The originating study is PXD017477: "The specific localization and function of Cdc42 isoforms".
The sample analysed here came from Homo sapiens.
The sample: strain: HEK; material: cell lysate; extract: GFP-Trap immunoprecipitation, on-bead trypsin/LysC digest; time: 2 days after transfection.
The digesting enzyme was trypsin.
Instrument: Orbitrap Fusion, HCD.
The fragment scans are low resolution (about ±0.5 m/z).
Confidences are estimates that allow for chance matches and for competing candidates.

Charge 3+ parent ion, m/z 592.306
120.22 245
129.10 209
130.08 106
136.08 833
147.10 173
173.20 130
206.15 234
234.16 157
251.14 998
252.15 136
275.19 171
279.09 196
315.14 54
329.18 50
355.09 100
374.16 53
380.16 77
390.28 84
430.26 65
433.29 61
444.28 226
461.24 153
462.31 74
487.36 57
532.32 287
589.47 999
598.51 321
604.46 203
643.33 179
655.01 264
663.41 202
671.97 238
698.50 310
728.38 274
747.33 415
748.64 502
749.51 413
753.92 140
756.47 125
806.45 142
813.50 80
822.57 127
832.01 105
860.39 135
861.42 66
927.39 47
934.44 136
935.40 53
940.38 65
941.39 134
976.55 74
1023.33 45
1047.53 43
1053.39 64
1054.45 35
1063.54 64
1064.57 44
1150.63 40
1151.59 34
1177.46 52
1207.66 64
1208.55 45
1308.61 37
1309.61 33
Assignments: 147.10: y1 +K; 234.16: y2 +S; 444.28: y4 +PL; 643.33: y6 +KA; 806.45: y7 +Y; 976.55: y9 +GL; 1063.54: y10 +S; 532.32: y10++; 1150.63: y11 +S; 1207.66: y12 +G; 604.46: y12++; 1308.61: y13 +T; 655.01: y13++; 698.50: y14++ +S; 748.64: y15++ +T; 822.57: y16++ +F; 279.09: b2 +MF; 380.16: b3 +T; 129.10: y1-H2O; 329.18: y3-H2O; 813.50: y16-H2O++; 251.14: a2; 120.22: immonium F; 136.08: immonium Y; 1064.57: y10 isotope; 1151.59: y11 isotope; 1208.55: y12 isotope; 1309.61: y13 isotope
Putative peptide: MFTSTGSSGLYKAPLSK
Chance of being right: 99%
Alternative assignments: none
PTMs: none | Backbone bonds with an ion: 13 of 16 | Precursor neutral mass: 1773.896 Da